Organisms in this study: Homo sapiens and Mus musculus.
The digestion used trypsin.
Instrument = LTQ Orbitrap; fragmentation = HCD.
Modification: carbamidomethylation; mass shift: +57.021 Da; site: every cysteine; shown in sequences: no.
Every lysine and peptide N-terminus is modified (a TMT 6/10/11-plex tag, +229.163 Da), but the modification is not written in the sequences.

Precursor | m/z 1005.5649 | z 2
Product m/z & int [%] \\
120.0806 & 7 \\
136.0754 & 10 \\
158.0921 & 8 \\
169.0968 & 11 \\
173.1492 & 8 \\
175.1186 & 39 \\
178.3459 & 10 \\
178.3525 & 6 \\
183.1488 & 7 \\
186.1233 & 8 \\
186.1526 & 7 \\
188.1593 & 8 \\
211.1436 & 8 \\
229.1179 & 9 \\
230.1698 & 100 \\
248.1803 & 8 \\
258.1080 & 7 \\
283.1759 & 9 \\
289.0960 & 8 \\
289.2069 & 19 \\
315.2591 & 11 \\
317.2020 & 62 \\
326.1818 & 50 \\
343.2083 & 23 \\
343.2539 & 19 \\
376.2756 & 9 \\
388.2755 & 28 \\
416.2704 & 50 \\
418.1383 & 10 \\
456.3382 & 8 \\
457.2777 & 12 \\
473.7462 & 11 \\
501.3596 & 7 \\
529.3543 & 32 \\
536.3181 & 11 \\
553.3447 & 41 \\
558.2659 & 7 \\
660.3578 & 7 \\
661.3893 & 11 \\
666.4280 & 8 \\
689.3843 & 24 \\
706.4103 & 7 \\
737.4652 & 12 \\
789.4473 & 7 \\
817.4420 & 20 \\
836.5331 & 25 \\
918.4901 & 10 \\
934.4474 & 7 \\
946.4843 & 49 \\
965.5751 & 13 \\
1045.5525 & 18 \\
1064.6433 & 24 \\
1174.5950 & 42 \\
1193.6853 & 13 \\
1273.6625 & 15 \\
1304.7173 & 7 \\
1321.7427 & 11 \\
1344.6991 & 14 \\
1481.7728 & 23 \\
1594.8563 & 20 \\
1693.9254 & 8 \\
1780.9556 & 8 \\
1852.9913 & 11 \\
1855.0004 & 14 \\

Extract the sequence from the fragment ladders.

Neutral precursor mass: 2009.115 Da, from m/z 1005.5649 at charge 2+.

Here is the y series, read from the C-terminus and starting from water plus a proton (19.018):
y1 175.1186: +156.1008 = R
y3 343.2083: +168.0897 = a gap, perhaps A + P
y5 553.3447: +210.1364 = a gap, perhaps L/I + P
y6 666.4280: +113.0833 = L/I
y7 737.4652: +71.0372 = A
y8 836.5331: +99.0679 = V
y9 965.5751: +129.0420 = E
y10 1064.6433: +99.0682 = V
y11 1193.6853: +129.0420 = E
y12 1321.7427: +128.0574 = Q
y13 1481.7728: +160.0301 = C(+57.02)
y14 1594.8563: +113.0835 = L/I
y15 1693.9254: +99.0691 = V
Gap between the last y ion and the whole peptide (MH+): 316.20 = S with the terminal +229.16

b-ion series, N-terminus onward, starting at 1.007 (a proton):
b1 317.2020: +316.1947 = S with the terminal +229.16
b2 416.2704: +99.0684 = V
b3 529.3543: +113.0839 = L/I
b4 689.3843: +160.0300 = C(+57.02)
b5 817.4420: +128.0577 = Q
b6 946.4843: +129.0423 = E
b7 1045.5525: +99.0682 = V
b8 1174.5950: +129.0425 = E
b9 1273.6625: +99.0675 = V
b10 1344.6991: +71.0366 = A

Combined: SVLCQEVEVAL<gap 210.1364><gap 168.0897>R. These steps give only the mass of each gap. I and L are not distinguished.

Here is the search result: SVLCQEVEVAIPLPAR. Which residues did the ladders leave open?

The gap of 210.1364 is PL, calculated 210.137.
The gap of 168.0897 is PA, calculated 168.090.
Whole peptide: calculated 2009.118 Da, measured 2009.115.

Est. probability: 99%
Fragment matches:
m/z 158.0921: y1-NH3
m/z 169.0968: internal PA
m/z 175.1186: y1
m/z 183.1488: internal IP-CO
m/z 211.1436: internal IP
m/z 229.1179: internal EV
m/z 230.1698: whole tag
m/z 258.1080: internal QE
m/z 289.0960: internal CQ
m/z 289.2069: a1
m/z 317.2020: b1
m/z 326.1818: y3-NH3
m/z 343.2083: y3
m/z 388.2755: a2
m/z 416.2704: b2
m/z 418.1383: internal CQE
m/z 501.3596: a3
m/z 529.3543: b3
m/z 536.3181: y5-NH3
m/z 553.3447: y5
m/z 661.3893: a4
m/z 666.4280: y6
m/z 689.3843: b4
m/z 737.4652: y7
m/z 789.4473: a5
m/z 817.4420: b5
m/z 836.5331: y8
m/z 918.4901: a6
m/z 946.4843: b6
m/z 965.5751: y9
m/z 1045.5525: b7
m/z 1064.6433: y10
m/z 1174.5950: b8
m/z 1193.6853: y11
m/z 1273.6625: b9
m/z 1304.7173: y12-NH3
m/z 1321.7427: y12
m/z 1344.6991: b10
m/z 1481.7728: y13
m/z 1594.8563: y14
m/z 1693.9254: y15